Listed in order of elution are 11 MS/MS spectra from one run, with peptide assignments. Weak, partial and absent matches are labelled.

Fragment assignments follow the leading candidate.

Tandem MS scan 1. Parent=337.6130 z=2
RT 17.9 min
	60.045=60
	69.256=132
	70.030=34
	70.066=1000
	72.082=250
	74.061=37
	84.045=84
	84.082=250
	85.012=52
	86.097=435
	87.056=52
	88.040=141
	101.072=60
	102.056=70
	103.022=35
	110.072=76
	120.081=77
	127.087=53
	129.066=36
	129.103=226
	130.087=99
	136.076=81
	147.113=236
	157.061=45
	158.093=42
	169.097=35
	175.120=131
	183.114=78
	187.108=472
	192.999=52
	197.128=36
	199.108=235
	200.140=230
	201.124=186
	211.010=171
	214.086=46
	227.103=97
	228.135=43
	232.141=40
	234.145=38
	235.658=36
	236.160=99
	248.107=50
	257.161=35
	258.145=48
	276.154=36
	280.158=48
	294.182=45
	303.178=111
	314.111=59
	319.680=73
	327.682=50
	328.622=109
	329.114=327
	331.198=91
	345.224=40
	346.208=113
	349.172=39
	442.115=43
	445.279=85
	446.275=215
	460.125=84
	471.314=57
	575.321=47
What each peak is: nothing assigned
Plausible peptides: unidentified
Observed mass: 673.211 Da

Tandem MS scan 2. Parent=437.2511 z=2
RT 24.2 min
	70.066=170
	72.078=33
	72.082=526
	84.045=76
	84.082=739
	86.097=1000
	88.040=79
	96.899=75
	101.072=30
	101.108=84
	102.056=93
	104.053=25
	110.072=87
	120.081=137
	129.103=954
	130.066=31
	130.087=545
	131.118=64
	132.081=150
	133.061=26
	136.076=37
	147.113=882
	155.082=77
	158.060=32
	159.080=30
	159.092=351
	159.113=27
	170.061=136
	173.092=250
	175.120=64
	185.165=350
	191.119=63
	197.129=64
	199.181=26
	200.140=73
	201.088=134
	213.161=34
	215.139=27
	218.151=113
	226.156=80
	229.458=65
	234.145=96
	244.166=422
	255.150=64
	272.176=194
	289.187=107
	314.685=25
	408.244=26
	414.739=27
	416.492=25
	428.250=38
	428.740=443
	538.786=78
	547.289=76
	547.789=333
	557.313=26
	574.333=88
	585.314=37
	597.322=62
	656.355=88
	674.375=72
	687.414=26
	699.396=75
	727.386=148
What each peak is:
147.11 → y1 +K
218.15 → y2 +A
289.19 → y3 +A
574.33 → y5 +RE
687.41 → y6 +I
585.31 → b4
656.36 → b5 +A
727.39 → b6 +A
129.10 → y1-H2O
130.09 → y1-NH3
200.14 → y2-H2O
557.31 → y5-NH3
272.18 → a2
699.40 → a6
428.25 → prec-H2O²⁺
428.74 → prec-NH3²⁺
84.05 → imm. E-H2O
84.08 → imm. K-NH3
86.10 → imm. L/I
101.11 → imm. K
102.06 → imm. E
159.09 → imm. W
Plausible peptides:
1) WIREAAK: 75%
Observed mass: 872.488 Da

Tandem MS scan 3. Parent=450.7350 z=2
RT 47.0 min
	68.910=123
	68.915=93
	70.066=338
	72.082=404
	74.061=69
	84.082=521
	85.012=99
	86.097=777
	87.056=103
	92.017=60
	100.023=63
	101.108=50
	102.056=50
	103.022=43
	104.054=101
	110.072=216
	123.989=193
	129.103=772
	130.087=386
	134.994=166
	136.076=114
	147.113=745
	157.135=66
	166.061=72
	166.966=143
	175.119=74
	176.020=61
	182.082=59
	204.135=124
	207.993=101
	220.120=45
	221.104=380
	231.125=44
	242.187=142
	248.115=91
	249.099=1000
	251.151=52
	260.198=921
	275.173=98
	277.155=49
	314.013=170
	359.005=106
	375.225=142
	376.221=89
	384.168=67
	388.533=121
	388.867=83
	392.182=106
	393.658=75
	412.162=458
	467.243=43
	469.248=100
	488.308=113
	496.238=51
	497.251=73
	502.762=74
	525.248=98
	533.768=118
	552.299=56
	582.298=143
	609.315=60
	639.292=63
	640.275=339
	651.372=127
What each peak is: nothing assigned
Plausible peptides: none found
Observed mass: 899.455 Da

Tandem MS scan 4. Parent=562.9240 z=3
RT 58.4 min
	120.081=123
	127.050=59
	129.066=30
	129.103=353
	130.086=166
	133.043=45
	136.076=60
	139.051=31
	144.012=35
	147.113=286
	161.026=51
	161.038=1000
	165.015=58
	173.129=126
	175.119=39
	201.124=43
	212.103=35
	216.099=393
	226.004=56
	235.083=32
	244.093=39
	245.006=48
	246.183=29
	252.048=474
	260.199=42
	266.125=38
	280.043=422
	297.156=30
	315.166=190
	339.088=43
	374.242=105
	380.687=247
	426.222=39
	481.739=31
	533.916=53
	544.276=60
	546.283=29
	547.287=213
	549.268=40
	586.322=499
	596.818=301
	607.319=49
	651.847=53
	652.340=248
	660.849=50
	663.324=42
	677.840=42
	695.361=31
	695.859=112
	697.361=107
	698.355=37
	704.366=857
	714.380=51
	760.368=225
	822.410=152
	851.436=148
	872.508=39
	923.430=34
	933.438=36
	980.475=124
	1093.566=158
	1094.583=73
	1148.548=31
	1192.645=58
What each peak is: nothing assigned
Plausible peptides: no confident match
Observed mass: 1685.750 Da

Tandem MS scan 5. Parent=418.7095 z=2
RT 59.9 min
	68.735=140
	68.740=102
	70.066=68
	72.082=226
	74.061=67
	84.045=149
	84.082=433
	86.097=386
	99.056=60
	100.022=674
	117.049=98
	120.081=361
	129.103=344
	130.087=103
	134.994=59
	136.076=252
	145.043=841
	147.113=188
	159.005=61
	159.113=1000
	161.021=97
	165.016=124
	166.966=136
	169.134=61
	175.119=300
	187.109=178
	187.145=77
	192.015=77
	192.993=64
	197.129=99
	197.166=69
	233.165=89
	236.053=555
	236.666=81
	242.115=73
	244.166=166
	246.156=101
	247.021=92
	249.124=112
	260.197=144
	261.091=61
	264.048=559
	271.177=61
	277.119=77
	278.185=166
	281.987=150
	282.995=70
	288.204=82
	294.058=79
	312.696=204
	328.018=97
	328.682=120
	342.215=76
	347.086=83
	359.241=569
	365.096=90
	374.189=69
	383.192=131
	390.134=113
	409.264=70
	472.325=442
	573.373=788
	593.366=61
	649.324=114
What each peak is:
175.12 → y1 +R
246.16 → y2 +A
359.24 → y3 +L
472.33 → y4 +L
236.67 → y4²⁺
365.10 → b3 +C(cam)GM(ox)
342.22 → y3-NH3
347.09 → b3-H2O
86.10 → imm. L/I
Plausible peptides:
1) C(cam)GM(ox)LLAR: 55%
Observed mass: 835.404 Da

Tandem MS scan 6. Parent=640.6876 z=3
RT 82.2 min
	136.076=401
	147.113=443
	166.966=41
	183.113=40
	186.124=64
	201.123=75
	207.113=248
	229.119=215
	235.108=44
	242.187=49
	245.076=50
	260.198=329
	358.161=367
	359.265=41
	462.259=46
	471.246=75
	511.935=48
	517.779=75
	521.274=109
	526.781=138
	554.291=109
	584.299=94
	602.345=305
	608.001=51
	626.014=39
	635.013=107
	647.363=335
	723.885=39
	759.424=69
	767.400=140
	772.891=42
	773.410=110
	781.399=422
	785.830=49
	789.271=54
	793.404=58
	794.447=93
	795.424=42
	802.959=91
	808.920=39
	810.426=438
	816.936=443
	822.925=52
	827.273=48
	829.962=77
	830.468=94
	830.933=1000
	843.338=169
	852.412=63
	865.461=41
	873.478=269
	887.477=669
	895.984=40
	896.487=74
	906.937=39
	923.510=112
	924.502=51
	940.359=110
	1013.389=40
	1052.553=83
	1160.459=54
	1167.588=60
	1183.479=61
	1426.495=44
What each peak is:
147.11 → y1 +K
260.20 → y2 +L
359.27 → y3 +V
802.96 → y13²⁺
602.35 → y15³⁺ +SI
793.40 → b7
781.40 → b13²⁺
830.93 → b14²⁺ +V
887.48 → b15²⁺ +L
242.19 → y2-H2O
794.45 → y13-NH3²⁺
772.89 → b13-NH3²⁺
635.01 → prec-NH3³⁺
Plausible peptides:
1) DSIPRSHWERTPVVLK: 70%
Observed mass: 1919.041 Da
Looks chimeric with: LDELYGTWRK (2+, m/z 640.84): b2 229.12, b3 358.16, b4 471.25, y5 647.36, y6 810.43, y7 923.51, y8 1052.55, y9 1167.59

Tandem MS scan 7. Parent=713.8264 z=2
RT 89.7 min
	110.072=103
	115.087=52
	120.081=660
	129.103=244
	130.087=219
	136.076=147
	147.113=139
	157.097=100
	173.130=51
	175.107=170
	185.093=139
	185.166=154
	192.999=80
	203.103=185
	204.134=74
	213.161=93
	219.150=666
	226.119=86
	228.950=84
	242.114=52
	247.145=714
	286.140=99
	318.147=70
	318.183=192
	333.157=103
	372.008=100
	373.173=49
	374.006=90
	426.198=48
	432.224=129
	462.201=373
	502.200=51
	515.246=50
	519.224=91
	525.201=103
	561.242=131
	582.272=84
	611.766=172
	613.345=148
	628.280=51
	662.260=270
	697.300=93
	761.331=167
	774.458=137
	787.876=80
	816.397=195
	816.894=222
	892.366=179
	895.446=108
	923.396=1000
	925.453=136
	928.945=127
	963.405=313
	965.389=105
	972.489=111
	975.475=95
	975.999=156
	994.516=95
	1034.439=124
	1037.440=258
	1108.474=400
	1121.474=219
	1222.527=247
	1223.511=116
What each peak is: nothing assigned
Plausible peptides: no confident match
Observed mass: 1425.638 Da

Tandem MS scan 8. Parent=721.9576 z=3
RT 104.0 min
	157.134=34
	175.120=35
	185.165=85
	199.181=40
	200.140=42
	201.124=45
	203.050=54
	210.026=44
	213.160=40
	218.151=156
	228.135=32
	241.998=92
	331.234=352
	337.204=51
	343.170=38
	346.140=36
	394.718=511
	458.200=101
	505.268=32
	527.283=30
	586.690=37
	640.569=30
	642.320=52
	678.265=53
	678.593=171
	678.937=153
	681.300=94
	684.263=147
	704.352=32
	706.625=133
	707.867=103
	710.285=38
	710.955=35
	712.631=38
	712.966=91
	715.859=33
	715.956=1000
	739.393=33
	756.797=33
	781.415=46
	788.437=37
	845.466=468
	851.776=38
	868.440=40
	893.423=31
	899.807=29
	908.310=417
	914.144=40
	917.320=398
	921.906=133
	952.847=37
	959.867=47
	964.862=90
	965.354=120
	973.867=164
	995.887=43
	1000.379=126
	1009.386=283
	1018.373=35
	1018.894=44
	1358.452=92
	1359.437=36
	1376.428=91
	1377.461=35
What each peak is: nothing assigned
Plausible peptides: none found
Observed mass: 2162.851 Da

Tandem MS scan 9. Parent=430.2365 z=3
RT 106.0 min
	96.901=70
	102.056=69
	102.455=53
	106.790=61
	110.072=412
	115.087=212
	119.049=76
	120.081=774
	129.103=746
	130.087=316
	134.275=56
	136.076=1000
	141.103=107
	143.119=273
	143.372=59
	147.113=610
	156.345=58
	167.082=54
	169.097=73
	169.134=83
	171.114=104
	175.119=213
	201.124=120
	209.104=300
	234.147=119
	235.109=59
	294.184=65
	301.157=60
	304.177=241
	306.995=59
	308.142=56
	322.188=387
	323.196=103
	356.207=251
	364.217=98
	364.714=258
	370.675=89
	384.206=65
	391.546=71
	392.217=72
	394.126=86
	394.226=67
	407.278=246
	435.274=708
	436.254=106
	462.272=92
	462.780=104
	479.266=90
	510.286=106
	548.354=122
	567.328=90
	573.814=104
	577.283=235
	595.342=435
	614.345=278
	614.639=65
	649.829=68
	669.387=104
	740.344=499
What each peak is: nothing assigned
Plausible peptides: unassigned
Observed mass: 1287.688 Da

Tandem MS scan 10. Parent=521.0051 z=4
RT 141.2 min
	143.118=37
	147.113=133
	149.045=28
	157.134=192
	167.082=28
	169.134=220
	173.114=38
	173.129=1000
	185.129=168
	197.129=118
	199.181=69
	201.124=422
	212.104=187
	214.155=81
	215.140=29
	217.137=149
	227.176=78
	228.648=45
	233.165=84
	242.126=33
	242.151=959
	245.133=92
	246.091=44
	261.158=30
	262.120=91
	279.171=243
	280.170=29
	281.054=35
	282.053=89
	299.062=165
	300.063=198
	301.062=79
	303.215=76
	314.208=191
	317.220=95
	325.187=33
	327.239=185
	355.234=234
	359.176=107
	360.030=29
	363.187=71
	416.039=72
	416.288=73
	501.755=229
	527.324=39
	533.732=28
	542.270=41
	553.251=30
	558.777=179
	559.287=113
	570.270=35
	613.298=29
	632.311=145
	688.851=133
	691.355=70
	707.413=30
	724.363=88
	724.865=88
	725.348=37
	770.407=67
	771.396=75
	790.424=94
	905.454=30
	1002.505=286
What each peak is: nothing assigned
Plausible peptides: none found
Observed mass: 2079.991 Da

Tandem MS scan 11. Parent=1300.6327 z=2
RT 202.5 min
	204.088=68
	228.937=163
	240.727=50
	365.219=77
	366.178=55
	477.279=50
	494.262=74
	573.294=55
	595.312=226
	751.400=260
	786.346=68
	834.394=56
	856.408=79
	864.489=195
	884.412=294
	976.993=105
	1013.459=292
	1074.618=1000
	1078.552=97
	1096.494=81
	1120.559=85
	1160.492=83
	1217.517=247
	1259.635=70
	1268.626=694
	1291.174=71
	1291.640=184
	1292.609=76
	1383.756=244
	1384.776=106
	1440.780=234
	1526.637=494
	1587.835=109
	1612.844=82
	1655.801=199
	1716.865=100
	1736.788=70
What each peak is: nothing assigned
Plausible peptides: no confident match
Observed mass: 2599.251 Da

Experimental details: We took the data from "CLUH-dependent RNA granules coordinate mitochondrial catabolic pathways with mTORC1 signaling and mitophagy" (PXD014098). The origin of the sample is Mus musculus. The study asks how the mRNA-binding protein CLUH organises mitochondrial metabolism in liver cells in response to nutrients. Label-free proteomics compared primary hepatocytes from liver-specific Cluh knockout mice and wild-type littermates, under basal glucose-rich medium and after 2 h of HBSS starvation. Experimental condition: material: primary hepatocytes; genotype: liver-specific Cluh knockout. Digestion: trypsin. Instrument used: Q Exactive. Fragmentation used: HCD.